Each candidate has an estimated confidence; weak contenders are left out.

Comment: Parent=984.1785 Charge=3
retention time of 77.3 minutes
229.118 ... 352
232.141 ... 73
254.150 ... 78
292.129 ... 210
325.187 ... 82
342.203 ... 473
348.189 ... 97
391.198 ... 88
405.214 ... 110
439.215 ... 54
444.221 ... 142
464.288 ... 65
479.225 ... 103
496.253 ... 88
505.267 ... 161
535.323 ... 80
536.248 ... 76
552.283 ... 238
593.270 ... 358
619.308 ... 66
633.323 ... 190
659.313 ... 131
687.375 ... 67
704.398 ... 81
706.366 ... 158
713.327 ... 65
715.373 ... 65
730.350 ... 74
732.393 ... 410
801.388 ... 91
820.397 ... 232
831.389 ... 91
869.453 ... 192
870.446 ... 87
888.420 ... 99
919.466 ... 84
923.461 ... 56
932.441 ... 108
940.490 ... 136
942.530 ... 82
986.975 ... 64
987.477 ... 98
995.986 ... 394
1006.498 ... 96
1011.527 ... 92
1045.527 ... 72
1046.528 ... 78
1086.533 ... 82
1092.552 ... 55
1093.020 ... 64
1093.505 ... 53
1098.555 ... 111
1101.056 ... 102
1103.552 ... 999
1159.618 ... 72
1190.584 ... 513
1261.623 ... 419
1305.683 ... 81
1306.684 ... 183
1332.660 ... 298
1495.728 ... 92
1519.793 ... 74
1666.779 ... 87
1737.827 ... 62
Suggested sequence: DLLYQVPLP(+15.99)GVAGNYAASPSVNIGGMSNK selected as M+2 (weak, 60%); or DLLYQVP(+15.99)LPGVAGNYAASPSVNIGGMSNK selected as M+2 (very weak, 15%)
Localization is not certain.
Assignments under the best match:
229.118 ... 352 "b2"
232.141 ... 73 "?"
254.150 ... 78 "?"
292.129 ... 210 "int(YQ)"
325.187 ... 82 "int(QVP)"
342.203 ... 473 "b3"
348.189 ... 97 "y3"
391.198 ... 88 "int(YQV)"
405.214 ... 110 "int(LYQ)"
439.215 ... 54 "?"
444.221 ... 142 "?"
464.288 ... 65 "?"
479.225 ... 103 "y4"
496.253 ... 88 "?"
505.267 ... 161 "b4"
535.323 ... 80 "?"
536.248 ... 76 "y5"
552.283 ... 238 "y11 2+"
593.270 ... 358 "y6"
619.308 ... 66 "?"
633.323 ... 190 "b5"
659.313 ... 131 "?"
687.375 ... 67 "?"
704.398 ... 81 "a6"
706.366 ... 158 "?"
713.327 ... 65 "?"
715.373 ... 65 "b6-NH3"
730.350 ... 74 "?"
732.393 ... 410 "b6"
801.388 ... 91 "?"
820.397 ... 232 "y8"
831.389 ... 91 "?"
869.453 ... 192 "?"
870.446 ... 87 "?"
888.420 ... 99 "?"
919.466 ... 84 "y9"
923.461 ... 56 "?"
932.441 ... 108 "?"
940.490 ... 136 "?"
942.530 ... 82 "b8"
986.975 ... 64 "?"
987.477 ... 98 "?"
995.986 ... 394 "?"
1006.498 ... 96 "y10"
1011.527 ... 92 "?"
1045.527 ... 72 "?"
1046.528 ... 78 "?"
1086.533 ... 82 "y11-NH3"
1092.552 ... 55 "?"
1093.020 ... 64 "?"
1093.505 ... 53 "?"
1098.555 ... 111 "?"
1101.056 ... 102 "?"
1103.552 ... 999 "y11"
1159.618 ... 72 "?"
1190.584 ... 513 "y12"
1261.623 ... 419 "y13"
1305.683 ... 81 "?"
1306.684 ... 183 "?"
1332.660 ... 298 "y14"
1495.728 ... 92 "y15"
1519.793 ... 74 "?"
1666.779 ... 87 "y17"
1737.827 ... 62 "y18"

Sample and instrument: Species of origin: Maribacter sp. MAR_2009_72. Experimental condition: strain: MAR_2009_72 (DSM 29384); material: cells; medium: HaHa_100V with 0.3 g/L casamino acids; treatment: galactose; dose: 2 g/L; time: harvest at OD600 0.25. Peptides were produced with trypsin as the protease. Run on Q Exactive HF, fragmented with HCD.